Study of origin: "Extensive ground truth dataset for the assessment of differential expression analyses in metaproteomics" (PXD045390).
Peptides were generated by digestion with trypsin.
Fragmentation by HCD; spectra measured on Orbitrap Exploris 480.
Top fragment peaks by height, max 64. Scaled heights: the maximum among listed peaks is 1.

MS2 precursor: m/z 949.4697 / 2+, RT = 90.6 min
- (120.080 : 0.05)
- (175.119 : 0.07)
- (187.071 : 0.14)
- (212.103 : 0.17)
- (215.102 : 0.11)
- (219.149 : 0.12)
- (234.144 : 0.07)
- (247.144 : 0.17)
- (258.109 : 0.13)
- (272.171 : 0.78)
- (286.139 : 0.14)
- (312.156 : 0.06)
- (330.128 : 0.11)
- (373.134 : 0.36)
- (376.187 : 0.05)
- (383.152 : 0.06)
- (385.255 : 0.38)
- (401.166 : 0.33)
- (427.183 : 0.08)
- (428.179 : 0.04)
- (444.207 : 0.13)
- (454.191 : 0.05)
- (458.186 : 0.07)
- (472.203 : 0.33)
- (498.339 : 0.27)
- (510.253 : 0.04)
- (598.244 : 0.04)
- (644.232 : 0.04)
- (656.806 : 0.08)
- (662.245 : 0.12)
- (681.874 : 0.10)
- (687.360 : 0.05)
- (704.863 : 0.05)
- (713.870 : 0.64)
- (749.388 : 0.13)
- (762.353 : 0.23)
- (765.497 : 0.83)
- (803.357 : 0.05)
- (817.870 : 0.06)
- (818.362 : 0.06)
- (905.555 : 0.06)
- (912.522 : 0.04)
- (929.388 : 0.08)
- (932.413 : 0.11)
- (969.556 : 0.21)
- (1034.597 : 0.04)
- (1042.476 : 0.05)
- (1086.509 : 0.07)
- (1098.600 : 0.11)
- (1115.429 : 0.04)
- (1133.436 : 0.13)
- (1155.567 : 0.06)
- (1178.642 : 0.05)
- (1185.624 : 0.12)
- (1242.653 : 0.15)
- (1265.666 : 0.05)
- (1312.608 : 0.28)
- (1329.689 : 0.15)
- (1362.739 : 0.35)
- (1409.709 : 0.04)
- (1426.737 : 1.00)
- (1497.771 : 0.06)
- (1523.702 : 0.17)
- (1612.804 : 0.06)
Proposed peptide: ADVDAPSGSEGM[Oxidation]PGIIIPR
Estimated confidence: 0.99
Monoisotopic mass: 1896.9251 Da
Explained intensity: 71%
Cleavages seen: 14 of 18
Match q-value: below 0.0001
Order taken from the database: A1-D2, G11-M12, P13-I15
Marked peaks: 175.119 y1 | 272.171 y2 | 385.255 y3 | 498.339 y4 | 765.497 y7 | 969.556 y9 | 1098.600 y10 | 1185.624 y11 | 1242.653 y12 | 1329.689 y13 | 1426.737 y14 | 713.870 y14++ | 1497.771 y15 | 749.388 y15++ | 1612.804 y16 | 187.071 b2 | 286.139 b3 | 401.166 b4 | 472.203 b5 | 929.388 b10 | 1133.436 b12 | 905.555 y9-CH4SO | 1034.597 y10-CH4SO | 1362.739 y14-CH4SO | 1409.709 y14-NH3 | 681.874 y14-CH4SO++ | 704.863 y14-H2O++ | 383.152 b4-H2O | 454.191 b5-H2O | 1115.429 b12-H2O | 444.207 a5 | 215.102 DV internal | 330.128 DVD internal | 458.186 PSGSE internal